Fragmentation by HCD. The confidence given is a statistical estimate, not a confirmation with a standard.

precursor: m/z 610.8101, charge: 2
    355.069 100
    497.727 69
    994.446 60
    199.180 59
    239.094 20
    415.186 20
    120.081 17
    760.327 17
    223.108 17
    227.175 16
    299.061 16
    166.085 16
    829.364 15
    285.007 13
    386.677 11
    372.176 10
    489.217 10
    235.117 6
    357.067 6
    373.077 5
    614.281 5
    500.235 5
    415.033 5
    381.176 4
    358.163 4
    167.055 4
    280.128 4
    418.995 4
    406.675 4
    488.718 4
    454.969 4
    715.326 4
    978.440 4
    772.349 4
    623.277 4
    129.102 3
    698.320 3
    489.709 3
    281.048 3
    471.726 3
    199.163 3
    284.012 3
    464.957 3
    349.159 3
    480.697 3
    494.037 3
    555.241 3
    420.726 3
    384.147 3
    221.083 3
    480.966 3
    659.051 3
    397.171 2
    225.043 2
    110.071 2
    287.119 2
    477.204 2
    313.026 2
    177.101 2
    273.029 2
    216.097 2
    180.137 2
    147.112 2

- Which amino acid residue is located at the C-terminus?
  That is phenylalanine (F).

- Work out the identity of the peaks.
  110.071 -> immonium H | 120.081 -> immonium F | 166.085 -> y1 | 199.180 -> a2 | 216.097 -> internal NT | 223.108 -> y2 | 227.175 -> b2 | 235.117 -> internal PH | 280.128 -> y3 | 372.176 -> internal PHH | 381.176 -> y4 | 420.726 -> b7++ | 477.204 -> y5-H2O | 488.718 -> y9-H2O++ | 489.217 -> y9-NH3++ | 497.727 -> y9++ | 500.235 -> internal PHHQ | 614.281 -> internal PHHQN | 623.277 -> y6 | 715.326 -> internal PHHQNT | 994.446 -> y9

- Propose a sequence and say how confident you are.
  1) ILPHHQNTGGF (0.99)

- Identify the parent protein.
  RNA cytosine C(5)-methyltransferase NSUN2 (NSUN2, Q08J23), residues 412 to 422.

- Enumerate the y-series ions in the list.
  y1, y2, y3, y4, y6 and y9.

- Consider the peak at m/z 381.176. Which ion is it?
  That peak, m/z 381.176, is y4: the last 4 residues (TGGF), charge 1+.